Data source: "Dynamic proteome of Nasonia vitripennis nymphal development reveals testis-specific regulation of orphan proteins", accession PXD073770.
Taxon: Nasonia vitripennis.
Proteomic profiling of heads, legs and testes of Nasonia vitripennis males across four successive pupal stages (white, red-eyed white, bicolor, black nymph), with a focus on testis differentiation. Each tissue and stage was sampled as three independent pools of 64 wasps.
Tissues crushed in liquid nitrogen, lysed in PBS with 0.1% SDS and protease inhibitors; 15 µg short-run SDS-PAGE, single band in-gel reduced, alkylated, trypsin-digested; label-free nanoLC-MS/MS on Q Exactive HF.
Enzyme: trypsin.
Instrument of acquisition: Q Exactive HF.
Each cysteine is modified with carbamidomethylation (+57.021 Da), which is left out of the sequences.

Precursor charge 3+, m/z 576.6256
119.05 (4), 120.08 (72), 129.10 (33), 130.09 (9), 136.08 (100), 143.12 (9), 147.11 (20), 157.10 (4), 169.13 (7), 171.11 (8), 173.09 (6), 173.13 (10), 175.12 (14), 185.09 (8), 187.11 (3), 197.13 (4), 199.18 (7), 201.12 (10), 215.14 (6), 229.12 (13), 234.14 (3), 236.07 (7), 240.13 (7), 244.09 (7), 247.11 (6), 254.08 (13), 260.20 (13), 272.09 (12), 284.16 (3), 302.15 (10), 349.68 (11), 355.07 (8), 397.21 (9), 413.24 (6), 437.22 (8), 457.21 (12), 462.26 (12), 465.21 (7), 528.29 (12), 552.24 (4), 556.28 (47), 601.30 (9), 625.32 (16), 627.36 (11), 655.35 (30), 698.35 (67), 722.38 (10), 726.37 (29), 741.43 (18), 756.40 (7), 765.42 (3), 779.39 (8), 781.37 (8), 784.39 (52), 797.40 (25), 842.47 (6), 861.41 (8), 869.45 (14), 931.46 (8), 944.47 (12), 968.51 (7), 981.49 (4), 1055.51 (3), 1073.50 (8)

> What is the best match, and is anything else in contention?
RNEGVVEFATYSDLK
Assignment confidence: firm, 99%

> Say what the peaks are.
immonium Y 136.08, immonium F 120.08, b7 784.39, b5 556.28, y1-H2O 129.10, b6 655.35, y6 726.37, y7 797.40, y1 147.11, y5 625.32, y2 260.20, internal VE 229.12, y8 944.47, a5 528.29, b4 457.21, y4 462.26, a6 627.36, internal VE-CO 201.12, y1-NH3 130.09, b8 931.46, y9 1073.50, y7-H2O 779.39, a7 756.40, internal NE 244.09, internal AT 173.09, internal GV 157.10, y9-H2O 1055.51

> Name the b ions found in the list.
b4, b5, b6, b7 and b8.

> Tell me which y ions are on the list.
y1, y2, y4, y5, y6, y7, y8 and y9.

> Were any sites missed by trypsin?
Number missed: 1, directly after R1.

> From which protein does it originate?
RRM domain-containing protein (A0A7M7QID9), residues 170 to 184; number of other genes with the same peptide: 15.